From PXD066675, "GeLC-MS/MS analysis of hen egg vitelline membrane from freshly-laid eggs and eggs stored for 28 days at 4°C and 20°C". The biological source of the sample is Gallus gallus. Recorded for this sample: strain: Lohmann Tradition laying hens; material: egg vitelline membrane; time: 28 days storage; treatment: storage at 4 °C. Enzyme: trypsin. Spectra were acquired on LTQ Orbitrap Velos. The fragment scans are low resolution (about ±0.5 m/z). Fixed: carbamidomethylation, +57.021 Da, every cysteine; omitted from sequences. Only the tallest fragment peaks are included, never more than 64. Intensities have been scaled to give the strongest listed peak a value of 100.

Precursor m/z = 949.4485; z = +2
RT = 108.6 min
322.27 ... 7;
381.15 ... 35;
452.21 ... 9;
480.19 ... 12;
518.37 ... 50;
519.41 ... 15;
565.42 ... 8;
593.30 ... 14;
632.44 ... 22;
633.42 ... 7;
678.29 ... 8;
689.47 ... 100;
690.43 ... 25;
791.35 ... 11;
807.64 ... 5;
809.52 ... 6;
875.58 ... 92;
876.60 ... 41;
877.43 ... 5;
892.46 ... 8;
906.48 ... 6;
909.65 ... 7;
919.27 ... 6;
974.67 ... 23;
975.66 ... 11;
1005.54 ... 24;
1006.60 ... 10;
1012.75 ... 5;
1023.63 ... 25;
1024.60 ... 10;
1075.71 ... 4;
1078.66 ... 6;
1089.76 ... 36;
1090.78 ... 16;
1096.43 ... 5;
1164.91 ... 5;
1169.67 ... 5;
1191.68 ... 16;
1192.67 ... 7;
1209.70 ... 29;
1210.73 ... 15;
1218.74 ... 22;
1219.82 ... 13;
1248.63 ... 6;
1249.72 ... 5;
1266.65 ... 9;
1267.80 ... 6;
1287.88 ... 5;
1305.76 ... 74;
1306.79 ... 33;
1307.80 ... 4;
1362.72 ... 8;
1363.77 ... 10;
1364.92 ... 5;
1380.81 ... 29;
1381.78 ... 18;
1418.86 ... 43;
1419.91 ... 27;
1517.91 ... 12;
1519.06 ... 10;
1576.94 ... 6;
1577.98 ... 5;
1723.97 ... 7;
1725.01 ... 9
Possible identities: {"CGYVLSEDVWGNPVFR": 0.99}
Calculated mass: 1896.8829 Da
Precursor error: -0.2 ppm
Matched intensity: 92%
Protein: Long intergenic non-protein coding RNA 954 (LINC00954, A0A8V0XAA5)
Location: 74-89
Organism: Gallus gallus
Explained peaks: 322.27 y2; 381.15 b3; 480.19 b4; 518.37 y4; 519.41 y4 M+1; 565.42 a5; 593.30 b5; 632.44 y5; 633.42 y5 M+1; 689.47 y6; 690.43 y6 M+1; 791.35 b7-H2O; 809.52 b7; 875.58 y7; 876.60 y7 M+1; 906.48 b8-H2O; 974.67 y8; 975.66 y8 M+1; 1005.54 b9-H2O; 1006.60 b9-H2O M+1; 1023.63 b9; 1024.60 b9 M+1; 1089.76 y9; 1090.78 y9 M+1; 1191.68 b10-H2O; 1209.70 b10; 1210.73 b10 M+1; 1218.74 y10; 1219.82 y10 M+1; 1248.63 b11-H2O; 1249.72 b11-H2O M+1; 1266.65 b11; 1267.80 b11 M+1; 1287.88 y11-H2O; 1305.76 y11; 1306.79 y11 M+1; 1362.72 b12-H2O; 1363.77 b12-NH3; 1364.92 b12-NH3 M+1; 1380.81 b12; 1381.78 b12 M+1; 1418.86 y12; 1419.91 y12 M+1; 1517.91 y13; 1519.06 y13 M+1; 1576.94 b14; 1577.98 b14 M+1; 1723.97 b15; 1725.01 b15 M+1